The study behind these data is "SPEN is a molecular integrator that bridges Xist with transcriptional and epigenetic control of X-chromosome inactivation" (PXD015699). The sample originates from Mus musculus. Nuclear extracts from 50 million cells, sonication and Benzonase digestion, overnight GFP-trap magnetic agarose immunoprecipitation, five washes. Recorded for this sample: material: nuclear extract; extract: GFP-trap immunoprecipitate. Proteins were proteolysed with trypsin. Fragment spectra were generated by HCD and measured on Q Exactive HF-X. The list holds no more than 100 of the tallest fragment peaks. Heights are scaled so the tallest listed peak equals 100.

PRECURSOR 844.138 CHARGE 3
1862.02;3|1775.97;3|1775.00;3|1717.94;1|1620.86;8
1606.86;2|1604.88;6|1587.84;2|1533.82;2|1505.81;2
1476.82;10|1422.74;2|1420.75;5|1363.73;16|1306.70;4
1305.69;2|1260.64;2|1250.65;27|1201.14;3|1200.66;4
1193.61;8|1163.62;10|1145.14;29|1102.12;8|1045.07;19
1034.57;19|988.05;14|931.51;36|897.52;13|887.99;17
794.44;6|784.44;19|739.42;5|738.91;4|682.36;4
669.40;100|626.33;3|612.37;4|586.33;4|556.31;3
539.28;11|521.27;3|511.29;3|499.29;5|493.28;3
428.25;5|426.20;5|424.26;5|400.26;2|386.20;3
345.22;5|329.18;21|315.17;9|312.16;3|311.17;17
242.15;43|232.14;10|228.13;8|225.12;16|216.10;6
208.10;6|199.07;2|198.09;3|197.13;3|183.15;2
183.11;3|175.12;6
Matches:
#1 IQSLNLSGLQLLSEHLDPNLLGR (0.99)
Modifications: none | Chemical formula: C111H188N32O35 | Cleavages seen: 17 of 22 | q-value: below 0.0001 | Neutral mass: 2529.392 Da | Order not shown by the fragments: I1-Q2, L6-S7, G8-L9, P18-L20
Interpreted peaks: y1 175.12 | QS-H2O internal 198.09 | QS internal 216.10 | b2-NH3 225.12 | LN internal 228.13 | y2 232.14 | b2 242.15 | b3-H2O 311.17 | b3-NH3 312.16 | SLN internal 315.17 | b3 329.18 | y3 345.22 | SGLQ internal 386.20 | b4-H2O 424.26 | SLNL internal 428.25 | b5-NH3 539.28 | b5 556.31 | y12^2+ 682.36 | y13^2+ 738.91 | y13^2+ iso1 739.42 | y7 784.44 | y14-NH3^2+ 794.44 | y16^2+ 887.99 | y8 897.52 | b17^2+ 931.51 | y18^2+ 988.05 | y9 1034.57 | y19^2+ 1045.07 | y21^2+ 1145.14 | y10 1163.62 | y22-NH3^2+ 1200.66 | y11 1250.65 | y12 1363.73 | y13 1476.82 | y14-NH3 1587.84 | y14 1604.88 | b17 1862.02